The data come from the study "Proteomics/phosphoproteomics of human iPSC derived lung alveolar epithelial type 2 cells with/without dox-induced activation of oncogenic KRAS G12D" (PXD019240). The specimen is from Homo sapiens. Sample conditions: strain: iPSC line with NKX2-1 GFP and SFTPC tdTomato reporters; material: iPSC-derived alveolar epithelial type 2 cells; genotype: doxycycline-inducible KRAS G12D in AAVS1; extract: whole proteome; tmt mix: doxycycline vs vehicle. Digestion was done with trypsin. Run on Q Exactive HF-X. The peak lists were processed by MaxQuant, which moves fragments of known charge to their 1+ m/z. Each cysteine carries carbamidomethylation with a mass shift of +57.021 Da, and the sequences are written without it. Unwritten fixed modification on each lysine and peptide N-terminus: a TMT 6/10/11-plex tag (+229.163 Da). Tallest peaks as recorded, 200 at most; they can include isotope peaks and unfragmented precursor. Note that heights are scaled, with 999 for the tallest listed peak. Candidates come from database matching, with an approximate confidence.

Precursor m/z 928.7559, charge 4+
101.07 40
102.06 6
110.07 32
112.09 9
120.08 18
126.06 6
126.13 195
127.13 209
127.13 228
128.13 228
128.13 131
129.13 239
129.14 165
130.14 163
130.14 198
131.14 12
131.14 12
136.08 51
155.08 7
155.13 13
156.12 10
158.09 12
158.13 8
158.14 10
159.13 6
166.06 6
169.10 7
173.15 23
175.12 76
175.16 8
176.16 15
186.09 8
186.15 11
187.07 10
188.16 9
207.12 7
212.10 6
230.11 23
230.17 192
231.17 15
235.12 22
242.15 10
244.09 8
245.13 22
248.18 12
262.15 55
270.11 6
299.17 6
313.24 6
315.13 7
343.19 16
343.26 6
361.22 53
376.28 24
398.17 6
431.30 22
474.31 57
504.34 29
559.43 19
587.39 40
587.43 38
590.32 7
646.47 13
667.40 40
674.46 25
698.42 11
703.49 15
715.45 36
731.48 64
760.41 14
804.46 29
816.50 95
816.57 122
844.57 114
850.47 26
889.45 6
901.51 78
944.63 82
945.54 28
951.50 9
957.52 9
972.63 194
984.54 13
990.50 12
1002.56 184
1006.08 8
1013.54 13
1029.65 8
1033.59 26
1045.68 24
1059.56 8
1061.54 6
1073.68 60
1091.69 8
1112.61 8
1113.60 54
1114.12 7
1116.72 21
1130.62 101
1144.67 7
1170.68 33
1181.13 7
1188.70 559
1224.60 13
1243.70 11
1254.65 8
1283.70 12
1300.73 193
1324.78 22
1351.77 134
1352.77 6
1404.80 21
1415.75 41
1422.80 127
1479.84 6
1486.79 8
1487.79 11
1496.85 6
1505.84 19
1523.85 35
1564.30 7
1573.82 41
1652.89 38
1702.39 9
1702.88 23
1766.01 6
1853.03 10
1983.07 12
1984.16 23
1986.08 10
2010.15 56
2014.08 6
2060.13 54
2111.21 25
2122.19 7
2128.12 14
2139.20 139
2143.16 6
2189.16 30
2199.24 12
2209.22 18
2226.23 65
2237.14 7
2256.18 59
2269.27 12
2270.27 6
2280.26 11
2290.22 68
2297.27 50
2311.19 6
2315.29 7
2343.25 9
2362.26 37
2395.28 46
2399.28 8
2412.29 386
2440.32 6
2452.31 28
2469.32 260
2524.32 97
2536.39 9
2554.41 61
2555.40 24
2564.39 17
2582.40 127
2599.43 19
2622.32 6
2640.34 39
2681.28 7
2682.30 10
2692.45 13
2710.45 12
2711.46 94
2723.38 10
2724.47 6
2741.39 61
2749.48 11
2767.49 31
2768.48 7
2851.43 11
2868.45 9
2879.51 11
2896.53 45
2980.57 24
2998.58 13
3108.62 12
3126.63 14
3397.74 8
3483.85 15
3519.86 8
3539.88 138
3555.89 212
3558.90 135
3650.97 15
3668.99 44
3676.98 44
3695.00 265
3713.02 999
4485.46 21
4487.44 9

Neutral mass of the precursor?
3710.994 Da = 4 × (m/z − 1.00728).

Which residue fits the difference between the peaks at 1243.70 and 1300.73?
The peaks are 57.03 apart, matching glycine (G) with residue mass 57.02.

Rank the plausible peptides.
KSGLQTDYATEKESADGLQGETQLLVSR [confident]

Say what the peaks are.
b7 at 1188.70, b16 at 2412.29, b17 at 2469.32, reporter at 129.13, reporter at 128.13, reporter at 127.13, reporter at 127.13, reporter at 130.14, reporter at 126.13, b5 at 972.63, y12 at 1300.73, whole tag at 230.17, y9 at 1002.56, reporter at 129.14, reporter at 130.14, b13 at 2139.20, b8 at 1351.77, reporter at 128.13, b9 at 1422.80, b18 at 2582.40, a4 at 816.57, b4 at 844.57, y10 at 1130.62, y21 at 2524.32, y7 at 816.50, a5 at 944.63, y1 at 175.12, y19 at 2290.22, b14 at 2226.23, b3 at 731.48, a18 at 2554.41, b6 at 1073.68, y4 at 474.31, b12 at 2010.15, y2 at 262.15, y17 at 2060.13, y3 at 361.22, Imm-Y at 136.08, b15 at 2297.27, b16-NH3 at 2395.28, b21 at 2896.53, y13 at 1415.75, y15 at 1573.82, Imm-Q at 101.07, y5 at 587.39, b1 at 587.43, b11 at 1652.89, y6 at 715.45, b10 at 1523.85, b7-H2O at 1170.68, b20 at 2767.49, y18 at 2189.16, y8 at 945.54, b17-NH3 at 2452.31, b2 at 674.46, a13 at 2111.21, a18 isotope at 2555.40, a6 at 1045.68, b22-NH3 at 2980.57, y16 at 1702.88, internal-QT at 230.11, y2-NH3 at 245.13, b9-H2O at 1404.80, a1 at 559.43, b10-H2O at 1505.84, b14-NH3 at 2209.22, b18-H2O at 2564.39, whole tag isotope at 231.17, a3 at 703.49, b19-H2O at 2692.45, a2 at 646.47, reporter at 131.14, y1-NH3 at 158.09, y12-NH3 at 1283.70, a15 at 2269.27, reporter at 131.14, b23-NH3 at 3108.62, b19 at 2710.45, y6-NH3 at 698.42, b21-NH3 at 2879.51, y14 isotope at 1487.79, y11 at 1243.70, b20-H2O at 2749.48, b15-NH3 at 2280.26, y24-NH3 at 2851.43, internal-AD at 187.07, internal-LQ at 242.15, y23-NH3 at 2723.38, Imm-R-NH3 at 112.09, y20-H2O at 2343.25, y24 at 2868.45, y14 at 1486.79, y10-H2O at 1112.61, internal-ADG at 244.09, internal-QG at 186.09, b20 isotope at 2768.48, internal-QGE at 315.13, b13-NH3 at 2122.19, y20++ at 1181.13, b8 isotope at 1352.77, internal-GLQ at 299.17, Imm-E at 102.06, a15 isotope at 2270.27, y22-NH3 at 2622.32, internal-QT-H2O at 212.10

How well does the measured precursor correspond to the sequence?
Theoretical m/z = 928.7557, thus error = +0.3 ppm.

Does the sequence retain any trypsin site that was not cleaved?
2, after K1 and K12.

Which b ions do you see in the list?
b1, b2, b3, b4, b5, b6, b7, b8, b9, b10, b11, b12, b13, b14, b15, b16, b17, b18, b19, b20 and b21.

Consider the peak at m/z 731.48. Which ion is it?
The annotation at m/z 731.48 is b3, which stands for the first 3 residues (KSG), charge 1+.